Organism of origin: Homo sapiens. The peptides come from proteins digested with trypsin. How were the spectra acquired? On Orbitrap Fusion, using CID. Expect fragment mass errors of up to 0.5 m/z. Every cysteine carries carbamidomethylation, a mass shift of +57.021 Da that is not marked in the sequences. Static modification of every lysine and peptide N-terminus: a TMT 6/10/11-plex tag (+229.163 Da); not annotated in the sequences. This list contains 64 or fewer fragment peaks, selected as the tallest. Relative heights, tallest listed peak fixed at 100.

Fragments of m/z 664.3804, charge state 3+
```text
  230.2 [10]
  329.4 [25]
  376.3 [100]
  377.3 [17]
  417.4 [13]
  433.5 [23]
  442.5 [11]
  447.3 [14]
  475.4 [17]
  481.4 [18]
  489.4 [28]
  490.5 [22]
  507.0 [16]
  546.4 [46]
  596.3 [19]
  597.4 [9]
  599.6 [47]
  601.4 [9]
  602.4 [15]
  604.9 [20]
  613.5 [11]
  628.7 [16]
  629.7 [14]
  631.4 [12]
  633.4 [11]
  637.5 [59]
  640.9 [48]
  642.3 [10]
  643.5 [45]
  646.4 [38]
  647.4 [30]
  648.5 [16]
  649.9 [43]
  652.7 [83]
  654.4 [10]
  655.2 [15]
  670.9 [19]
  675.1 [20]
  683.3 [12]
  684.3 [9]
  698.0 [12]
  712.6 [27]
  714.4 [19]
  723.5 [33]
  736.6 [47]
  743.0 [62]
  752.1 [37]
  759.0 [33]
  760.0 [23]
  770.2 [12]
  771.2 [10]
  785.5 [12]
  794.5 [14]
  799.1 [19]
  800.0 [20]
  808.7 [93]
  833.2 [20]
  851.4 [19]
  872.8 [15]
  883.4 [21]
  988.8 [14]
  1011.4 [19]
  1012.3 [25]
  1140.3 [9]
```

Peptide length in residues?
It has 15 residues.

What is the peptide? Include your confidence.
- VPGISSIEQGM(ox)TGLK, probability 99%

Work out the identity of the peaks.
329.4 is b1, 376.3 is y1, 377.3 is y1 isotope, 433.5 is b7-H2O++, 442.5 is b7++, 481.4 is y7-H2O++, 489.4 is y2, 507.0 is b8++, 546.4 is y3, 596.3 is b4, 597.4 is b4 isotope, 599.6 is b10++, 647.4 is y4, 648.5 is y4 isotope, 714.4 is b12-H2O++, 723.5 is b12++, 743.0 is b13-H2O++, 752.1 is b13++, 794.5 is y5, 808.7 is b14++, 851.4 is y6

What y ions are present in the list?
y1, y2, y3, y4, y5 and y6.

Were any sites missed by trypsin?
No missed cleavages.

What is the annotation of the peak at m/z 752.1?
What appears at m/z 752.1 is b13++, namely the first 13 residues (VPGISSIEQGMTG), charge 2+.

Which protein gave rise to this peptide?
YTH domain-containing family protein 3 (YTHDF3, Q7Z739), residues 181 to 195.